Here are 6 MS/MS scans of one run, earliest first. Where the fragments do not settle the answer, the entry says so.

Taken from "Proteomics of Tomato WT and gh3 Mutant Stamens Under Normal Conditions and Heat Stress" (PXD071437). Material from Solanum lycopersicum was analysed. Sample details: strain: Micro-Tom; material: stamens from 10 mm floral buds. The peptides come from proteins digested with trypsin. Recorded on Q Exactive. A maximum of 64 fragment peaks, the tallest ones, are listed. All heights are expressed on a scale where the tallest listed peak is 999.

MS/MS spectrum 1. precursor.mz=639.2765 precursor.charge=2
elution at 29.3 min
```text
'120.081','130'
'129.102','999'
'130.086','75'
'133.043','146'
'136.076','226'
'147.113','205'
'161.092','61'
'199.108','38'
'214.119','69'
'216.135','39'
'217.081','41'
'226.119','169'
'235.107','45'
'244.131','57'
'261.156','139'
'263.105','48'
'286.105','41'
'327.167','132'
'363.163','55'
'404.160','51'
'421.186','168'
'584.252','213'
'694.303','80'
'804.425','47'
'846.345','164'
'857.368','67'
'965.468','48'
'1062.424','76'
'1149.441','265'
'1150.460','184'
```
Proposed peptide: KQNYC(cam)NYC(cam)K (prob. 0.50) or none of these (prob. 0.50)
What each peak is: 129.10 (y1-H2O); 130.09 (y1-NH3); 133.04 (Imm-C(cam)); 136.08 (Imm-Y); 147.11 (y1); 584.25 (y4); 694.30 (b5); 1149.44 (y8)

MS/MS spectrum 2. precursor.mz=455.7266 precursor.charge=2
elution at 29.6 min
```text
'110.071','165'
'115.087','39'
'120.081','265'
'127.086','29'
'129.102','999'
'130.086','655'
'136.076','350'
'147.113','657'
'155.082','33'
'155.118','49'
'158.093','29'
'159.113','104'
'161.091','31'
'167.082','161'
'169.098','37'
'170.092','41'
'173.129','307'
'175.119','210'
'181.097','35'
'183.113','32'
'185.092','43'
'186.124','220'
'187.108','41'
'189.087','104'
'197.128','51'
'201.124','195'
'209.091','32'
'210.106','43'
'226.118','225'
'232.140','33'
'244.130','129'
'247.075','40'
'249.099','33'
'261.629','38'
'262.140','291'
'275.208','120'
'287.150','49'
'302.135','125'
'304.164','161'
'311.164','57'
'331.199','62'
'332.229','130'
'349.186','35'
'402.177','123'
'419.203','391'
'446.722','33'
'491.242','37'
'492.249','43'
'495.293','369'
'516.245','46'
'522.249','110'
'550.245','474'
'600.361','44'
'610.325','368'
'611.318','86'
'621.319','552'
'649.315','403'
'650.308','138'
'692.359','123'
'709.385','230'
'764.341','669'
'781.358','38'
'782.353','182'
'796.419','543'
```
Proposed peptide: FRDMVDK (prob. 0.50) or none of these (prob. 0.50)
What each peak is: 120.08 (Imm-F); 129.10 (y1-H2O); 130.09 (y1-NH3); 147.11 (y1); 244.13 (y2-H2O); 262.14 (y2); 287.15 (b2-NH3); 402.18 (b3-NH3); 419.20 (b3); 446.72 (prec-H2O++); 492.25 (y4); 522.25 (a4); 550.25 (b4); 621.32 (a5); 649.32 (b5); 764.34 (b6)
Probably co-isolated: LSVDYGKK/2 at m/z 455.26, with 201.12 (b2); 275.21 (y2); 332.23 (y3); 495.29 (y4); 709.39 (y6); 796.42 (y7)

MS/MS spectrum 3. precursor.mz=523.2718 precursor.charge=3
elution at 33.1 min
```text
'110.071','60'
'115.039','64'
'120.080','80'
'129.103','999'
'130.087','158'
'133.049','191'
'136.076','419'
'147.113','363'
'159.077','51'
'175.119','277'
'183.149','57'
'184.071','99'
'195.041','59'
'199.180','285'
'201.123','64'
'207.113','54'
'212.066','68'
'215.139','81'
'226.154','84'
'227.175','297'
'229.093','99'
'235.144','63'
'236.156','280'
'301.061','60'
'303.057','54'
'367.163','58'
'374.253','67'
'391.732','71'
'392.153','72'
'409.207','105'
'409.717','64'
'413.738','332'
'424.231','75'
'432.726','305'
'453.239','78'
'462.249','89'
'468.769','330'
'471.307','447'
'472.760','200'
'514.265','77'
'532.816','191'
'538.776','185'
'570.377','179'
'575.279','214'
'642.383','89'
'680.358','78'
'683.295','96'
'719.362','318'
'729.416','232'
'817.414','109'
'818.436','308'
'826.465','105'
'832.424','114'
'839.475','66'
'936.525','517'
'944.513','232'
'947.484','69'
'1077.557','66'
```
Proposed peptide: no reliable match

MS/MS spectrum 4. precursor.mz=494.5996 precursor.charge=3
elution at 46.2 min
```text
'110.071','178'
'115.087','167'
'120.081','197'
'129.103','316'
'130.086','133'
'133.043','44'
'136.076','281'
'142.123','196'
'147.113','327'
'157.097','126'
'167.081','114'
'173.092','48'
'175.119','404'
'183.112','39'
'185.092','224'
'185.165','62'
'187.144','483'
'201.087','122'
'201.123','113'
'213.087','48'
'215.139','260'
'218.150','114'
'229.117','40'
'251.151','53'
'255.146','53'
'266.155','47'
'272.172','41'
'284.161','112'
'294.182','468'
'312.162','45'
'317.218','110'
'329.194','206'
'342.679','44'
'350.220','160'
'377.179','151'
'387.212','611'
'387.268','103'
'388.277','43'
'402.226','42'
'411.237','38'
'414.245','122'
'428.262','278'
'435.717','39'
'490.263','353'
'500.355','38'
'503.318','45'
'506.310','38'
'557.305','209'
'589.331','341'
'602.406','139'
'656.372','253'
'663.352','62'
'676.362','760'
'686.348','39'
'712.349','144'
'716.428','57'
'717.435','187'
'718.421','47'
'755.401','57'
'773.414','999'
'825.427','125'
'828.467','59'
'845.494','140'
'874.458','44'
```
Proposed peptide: VLHVGPDTC(cam)SVVAK (prob. 0.90)
What each peak is: 110.07 (Imm-H); 129.10 (y1-H2O); 130.09 (y1-NH3); 133.04 (Imm-C(cam)); 147.11 (y1); 185.17 (a2); 201.12 (y2-NH3); 218.15 (y2); 317.22 (y3); 350.22 (b3); 503.32 (y5); 506.31 (b5); 663.35 (y6)
Probably co-isolated: KHPDAYIVEVGPR/3 at m/z 494.27, with 175.12 (y1); 272.17 (y2); 329.19 (y3); 428.26 (y4); 557.31 (y5); 656.37 (y6); 825.43 (b7)

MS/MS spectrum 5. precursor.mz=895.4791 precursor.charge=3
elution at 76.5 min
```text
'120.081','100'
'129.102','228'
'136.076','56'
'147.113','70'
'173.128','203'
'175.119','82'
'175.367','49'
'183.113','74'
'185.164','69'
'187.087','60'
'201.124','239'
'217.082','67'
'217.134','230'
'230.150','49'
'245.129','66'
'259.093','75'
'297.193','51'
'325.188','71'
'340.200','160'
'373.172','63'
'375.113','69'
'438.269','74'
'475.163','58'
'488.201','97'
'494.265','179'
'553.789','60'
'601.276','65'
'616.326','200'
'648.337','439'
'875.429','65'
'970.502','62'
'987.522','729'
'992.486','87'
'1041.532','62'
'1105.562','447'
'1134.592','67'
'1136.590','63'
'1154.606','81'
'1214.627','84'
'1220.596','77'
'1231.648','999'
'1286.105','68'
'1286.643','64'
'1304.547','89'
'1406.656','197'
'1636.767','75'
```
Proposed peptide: not identified

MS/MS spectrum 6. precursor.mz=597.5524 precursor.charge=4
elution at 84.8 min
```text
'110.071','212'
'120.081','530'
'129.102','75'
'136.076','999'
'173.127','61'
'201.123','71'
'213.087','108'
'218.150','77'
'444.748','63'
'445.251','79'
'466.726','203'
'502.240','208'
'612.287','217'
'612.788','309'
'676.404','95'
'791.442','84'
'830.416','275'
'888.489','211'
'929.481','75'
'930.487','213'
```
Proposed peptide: none found